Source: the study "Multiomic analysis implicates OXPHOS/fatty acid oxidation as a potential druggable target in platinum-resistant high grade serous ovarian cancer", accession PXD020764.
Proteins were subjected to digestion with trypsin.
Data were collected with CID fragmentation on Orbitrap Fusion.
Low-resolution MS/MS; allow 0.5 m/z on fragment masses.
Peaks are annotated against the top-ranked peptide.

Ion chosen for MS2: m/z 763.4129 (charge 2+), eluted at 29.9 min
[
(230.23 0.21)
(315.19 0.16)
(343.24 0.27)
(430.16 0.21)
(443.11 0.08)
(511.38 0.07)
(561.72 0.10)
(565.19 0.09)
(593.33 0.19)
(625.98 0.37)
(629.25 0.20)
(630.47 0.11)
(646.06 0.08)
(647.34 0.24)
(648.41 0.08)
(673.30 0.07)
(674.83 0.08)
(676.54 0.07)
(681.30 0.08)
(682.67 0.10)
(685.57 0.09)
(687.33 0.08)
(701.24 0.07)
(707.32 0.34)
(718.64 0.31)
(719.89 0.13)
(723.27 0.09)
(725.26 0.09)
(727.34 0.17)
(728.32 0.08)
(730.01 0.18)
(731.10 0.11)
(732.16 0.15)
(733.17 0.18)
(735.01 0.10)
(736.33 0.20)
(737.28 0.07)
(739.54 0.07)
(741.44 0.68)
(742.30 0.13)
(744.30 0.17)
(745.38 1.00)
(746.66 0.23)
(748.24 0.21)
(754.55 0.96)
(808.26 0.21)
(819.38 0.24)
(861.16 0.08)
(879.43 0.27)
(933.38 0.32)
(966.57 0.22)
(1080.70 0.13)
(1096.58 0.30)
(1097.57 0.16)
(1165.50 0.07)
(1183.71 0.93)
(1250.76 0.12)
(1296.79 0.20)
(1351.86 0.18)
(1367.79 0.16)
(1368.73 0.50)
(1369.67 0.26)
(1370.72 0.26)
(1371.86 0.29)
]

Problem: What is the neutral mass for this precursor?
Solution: 1524.811 Da. Working: subtract the proton mass 1.00728 from the m/z, then multiply by 2.

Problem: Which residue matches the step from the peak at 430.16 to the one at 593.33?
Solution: Gap: 163.17 | Match: tyrosine (Y) | Residue mass: 163.06

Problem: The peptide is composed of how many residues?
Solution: It has 11 residues.

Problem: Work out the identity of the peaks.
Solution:
y5+: 647.34
y6+: 718.64
y7+: 819.38
y8+: 933.38
y9+: 1096.58
y10+: 1183.71
b1+: 343.24
b2+: 430.16
b3+: 593.33
b4+: 707.32
b5+: 808.26
b6+: 879.43
b7+: 966.57
b8+: 1080.70
b9+: 1250.76
b9++: 625.98
b10+: 1351.86
b10++: 676.54
y5-H2O+: 629.25
y6-NH3+: 701.24
y10-H2O+: 1165.50
a1+: 315.19
a3+: 565.19
parent-H2O++: 754.55
y5+ isotope: 648.41
y9+ isotope: 1097.57

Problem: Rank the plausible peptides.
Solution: [TMT6plex]-LSYNTASNK[Acetyl]TR
Match confidence: 99%

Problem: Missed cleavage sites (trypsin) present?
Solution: None were missed.

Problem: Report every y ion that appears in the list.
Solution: y5, y6, y7, y8, y9 and y10.